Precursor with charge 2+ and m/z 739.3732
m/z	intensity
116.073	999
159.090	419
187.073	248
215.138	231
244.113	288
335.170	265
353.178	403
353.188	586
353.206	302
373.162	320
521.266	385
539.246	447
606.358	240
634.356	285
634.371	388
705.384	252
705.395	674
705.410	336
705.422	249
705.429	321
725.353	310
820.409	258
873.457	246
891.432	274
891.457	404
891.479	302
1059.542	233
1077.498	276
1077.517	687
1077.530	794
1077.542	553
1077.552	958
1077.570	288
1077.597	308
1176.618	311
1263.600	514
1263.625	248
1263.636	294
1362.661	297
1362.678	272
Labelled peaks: y2 +VP (215.138); y14 (1362.678); b2 +DA (187.073); b6 (539.246); b9 +PAI (820.409); b10 +A (891.457); b11 +W (1077.542); b13 +GE (1263.600); b14 +V (1362.661); y12-18 (1176.618); b10-18 (873.457); b11-18 (1059.542); immonium W (159.090)
Putative peptide: DAPPGTPAIAWGEVP [very strong, 99%]
Chemical formula: C68H100N16O21
Theoretical neutral mass: 1476.7249 Da
Mass error: +4.7 ppm
Intensity explained: 29%
Bond coverage: 8 of 14
From protein: Interleukin-27 receptor subunit alpha (IL27RA, Q6UWB1)
Location: 427-441
Measured neutral mass: 1476.732 Da
Order taken from the database: P3-T6, P7-I9, G12-E13

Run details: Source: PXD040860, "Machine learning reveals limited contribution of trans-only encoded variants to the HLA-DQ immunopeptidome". The sample under study is from Homo sapiens. Recorded for this sample: run type: fraction series; strain: IHW09090; material: HLA-homozygous B lymphoblastoid cells; medium: RPMI with 15% fetal bovine serum and sodium pyruvate; extract: HLA-DQ-bound peptides (SPVL3 antibody affinity eluate); fraction: RP-HPLC fraction 24. No enzymatic digestion preceded the measurement of these peptides. Data were collected on TripleTOF 5600.